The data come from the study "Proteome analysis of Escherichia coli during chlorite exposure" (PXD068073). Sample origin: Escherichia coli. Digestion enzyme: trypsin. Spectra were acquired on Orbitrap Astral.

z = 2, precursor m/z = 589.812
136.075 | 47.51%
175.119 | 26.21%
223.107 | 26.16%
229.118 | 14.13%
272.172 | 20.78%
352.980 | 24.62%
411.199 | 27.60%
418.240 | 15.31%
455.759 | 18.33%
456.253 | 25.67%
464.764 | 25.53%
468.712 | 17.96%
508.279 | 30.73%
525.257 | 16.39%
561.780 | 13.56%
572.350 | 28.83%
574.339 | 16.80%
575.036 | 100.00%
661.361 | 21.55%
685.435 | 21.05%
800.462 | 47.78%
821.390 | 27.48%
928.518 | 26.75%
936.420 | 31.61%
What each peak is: 175.12 -> y1 | 272.17 -> y2 | 572.35 -> y5 | 685.44 -> y6 | 800.46 -> y7 | 928.52 -> y8 | 464.76 -> y8++ | 508.28 -> y9++ | 455.76 -> y8-H2O++ | 456.25 -> y8-NH3++ | 223.11 -> a2 | 229.12 -> internal DL | 136.08 -> immonium Y
Peptide candidates:
- YSQDLATKPR 0.99
PTMs: none | Theoretical neutral mass: 1177.6091 Da | Intensity explained: 53% | Bond coverage: 7 of 9 | Protein match: GTPase ObgE/CgtA (obgE, P42641) | Location: 269-278 | Protein's organism: Escherichia coli